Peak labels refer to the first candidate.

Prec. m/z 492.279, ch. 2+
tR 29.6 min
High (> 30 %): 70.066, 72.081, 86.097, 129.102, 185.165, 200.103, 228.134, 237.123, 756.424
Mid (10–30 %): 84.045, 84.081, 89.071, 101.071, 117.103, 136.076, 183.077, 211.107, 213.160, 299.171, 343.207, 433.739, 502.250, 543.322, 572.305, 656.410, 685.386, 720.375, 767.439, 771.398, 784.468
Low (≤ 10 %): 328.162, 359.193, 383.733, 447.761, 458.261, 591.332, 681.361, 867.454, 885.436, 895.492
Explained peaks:
immonium V	72.08
immonium Q-NH3	84.05
immonium L/I	86.10
immonium Q	101.07
internal QA	200.10
b2-NH3	211.11
b2	228.13
b3	299.17
y3	359.19
y8-H2O++	433.74
y4	458.26
y5	572.31
y6	685.39
y7	756.42
y8-NH3	867.45
Proposed sequence: VQAINVSSR(+10)
Confidence: 99%
Next best: none found
Mods: a heavy SILAC label on R9
Formula: C34[13C]6H72N10[15N]4O14
Intensity explained: 49%
Cleavages seen: 5 of 8
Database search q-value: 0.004
Order not fixed by the main ion series: V1-Q2, S7-R9

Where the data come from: Sample organism: Mus musculus. Recorded for this sample: material: nuclear extract; extract: GFP-trap immunoprecipitate. The peptides come from proteins digested with trypsin. Fragmentation by HCD; spectra measured on Q Exactive HF-X.